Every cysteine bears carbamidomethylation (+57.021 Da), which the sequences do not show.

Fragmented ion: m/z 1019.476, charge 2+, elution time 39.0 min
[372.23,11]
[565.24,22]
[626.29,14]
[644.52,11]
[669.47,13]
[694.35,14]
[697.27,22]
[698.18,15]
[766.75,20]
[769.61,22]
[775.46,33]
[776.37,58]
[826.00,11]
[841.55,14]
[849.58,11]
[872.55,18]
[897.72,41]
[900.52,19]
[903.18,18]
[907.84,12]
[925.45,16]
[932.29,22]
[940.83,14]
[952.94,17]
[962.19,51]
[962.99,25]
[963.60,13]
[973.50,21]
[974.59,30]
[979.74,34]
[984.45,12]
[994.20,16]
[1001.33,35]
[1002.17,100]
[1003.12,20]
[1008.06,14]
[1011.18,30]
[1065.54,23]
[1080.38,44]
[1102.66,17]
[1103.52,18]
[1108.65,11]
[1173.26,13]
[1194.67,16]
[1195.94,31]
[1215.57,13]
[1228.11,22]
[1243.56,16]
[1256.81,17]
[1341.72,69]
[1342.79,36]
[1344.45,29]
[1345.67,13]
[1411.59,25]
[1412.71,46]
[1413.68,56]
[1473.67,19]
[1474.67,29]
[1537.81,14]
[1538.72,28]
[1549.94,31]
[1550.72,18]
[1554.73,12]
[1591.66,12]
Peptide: DELMHAFEELEEGTFIK, confident, 99%
PTMs: none | Monoisotopic mass: 2036.9401 Da | Stretches of unproven order: L3-M4, E9-L10, G13-K17
Identified fragments:
[372.23,11] <unknown>
[565.24,22] <y5+>
[626.29,14] <b5+>
[644.52,11] <unknown>
[669.47,13] <unknown>
[694.35,14] <y6+>
[697.27,22] <b6+>
[698.18,15] <unknown>
[766.75,20] <unknown>
[769.61,22] <unknown>
[775.46,33] <y13++>
[776.37,58] <unknown>
[826.00,11] <unknown>
[841.55,14] <unknown>
[849.58,11] <unknown>
[872.55,18] <unknown>
[897.72,41] <y15++>
[900.52,19] <unknown>
[903.18,18] <unknown>
[907.84,12] <unknown>
[925.45,16] <unknown>
[932.29,22] <unknown>
[940.83,14] <unknown>
[952.94,17] <unknown>
[962.19,51] <y16++>
[962.99,25] <unknown>
[963.60,13] <unknown>
[973.50,21] <b8+>
[974.59,30] <unknown>
[979.74,34] <unknown>
[984.45,12] <unknown>
[994.20,16] <unknown>
[1001.33,35] <unknown>
[1002.17,100] <unknown>
[1003.12,20] <unknown>
[1008.06,14] <unknown>
[1011.18,30] <unknown>
[1065.54,23] <y9+>
[1080.38,44] <unknown>
[1102.66,17] <unknown>
[1103.52,18] <unknown>
[1108.65,11] <unknown>
[1173.26,13] <unknown>
[1194.67,16] <y10+>
[1195.94,31] <unknown>
[1215.57,13] <b10+>
[1228.11,22] <unknown>
[1243.56,16] <unknown>
[1256.81,17] <unknown>
[1341.72,69] <y11+>
[1342.79,36] <y11+ iso1>
[1344.45,29] <b11+>
[1345.67,13] <unknown>
[1411.59,25] <unknown>
[1412.71,46] <y12+>
[1413.68,56] <unknown>
[1473.67,19] <b12+>
[1474.67,29] <unknown>
[1537.81,14] <unknown>
[1538.72,28] <unknown>
[1549.94,31] <y13+>
[1550.72,18] <unknown>
[1554.73,12] <unknown>
[1591.66,12] <unknown>

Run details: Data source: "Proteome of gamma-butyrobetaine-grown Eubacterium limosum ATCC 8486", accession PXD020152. Sampled organism(s): Eubacterium limosum. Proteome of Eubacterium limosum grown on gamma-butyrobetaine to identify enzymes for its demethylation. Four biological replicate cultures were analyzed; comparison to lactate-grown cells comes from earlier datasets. Recorded for this sample: strain: ATCC 8486; genome: CP019962.1; material: cells; treatment: gamma-butyrobetaine as growth substrate; dose: 50 mM; medium: defined anaerobic low salt medium. Protease for the digest: trypsin. Recorded on Orbitrap Fusion. Low-resolution MS/MS; allow 0.5 m/z on fragment masses.